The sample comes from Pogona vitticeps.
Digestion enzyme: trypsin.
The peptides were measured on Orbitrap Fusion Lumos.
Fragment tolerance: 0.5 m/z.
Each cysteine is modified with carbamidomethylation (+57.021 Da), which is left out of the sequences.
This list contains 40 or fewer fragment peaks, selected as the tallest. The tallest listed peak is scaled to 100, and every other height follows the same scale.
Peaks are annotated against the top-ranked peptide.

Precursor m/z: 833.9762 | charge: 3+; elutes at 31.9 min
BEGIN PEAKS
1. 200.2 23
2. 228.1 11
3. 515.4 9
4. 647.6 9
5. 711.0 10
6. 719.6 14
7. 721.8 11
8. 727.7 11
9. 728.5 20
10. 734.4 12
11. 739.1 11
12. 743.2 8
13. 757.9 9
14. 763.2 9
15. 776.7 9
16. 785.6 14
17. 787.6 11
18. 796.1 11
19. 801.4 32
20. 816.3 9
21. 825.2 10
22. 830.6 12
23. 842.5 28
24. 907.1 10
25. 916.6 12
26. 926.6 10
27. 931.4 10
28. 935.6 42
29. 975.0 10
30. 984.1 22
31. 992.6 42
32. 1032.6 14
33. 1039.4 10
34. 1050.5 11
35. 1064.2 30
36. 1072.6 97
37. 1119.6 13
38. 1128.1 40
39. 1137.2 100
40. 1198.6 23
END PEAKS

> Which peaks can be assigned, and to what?
200.2 a2 | 228.1 b2 | 727.7 y11(2+) | 734.4 y5 | 785.6 y12(2+) | 796.1 y19(3+) | 842.5 y13(2+) | 907.1 y14(2+) | 931.4 b8 | 935.6 y15(2+) | 992.6 y16(2+) | 1050.5 y8 | 1072.6 y17(2+) | 1128.1 y18-H2O(2+) | 1137.2 y18(2+)

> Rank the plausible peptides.
NLECNGENDCEDNSDERNCR (99%)

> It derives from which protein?
Complement component C6 (C6, A0ABM5FU14), residues 156 to 175.

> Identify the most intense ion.
The peak at m/z 1137.2 belongs to y18(2+), i.e. the last 18 residues (ECNGENDCEDNSDERNCR), charge 2+.

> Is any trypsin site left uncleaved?
Yes, 1; the enzyme did not cut after R17.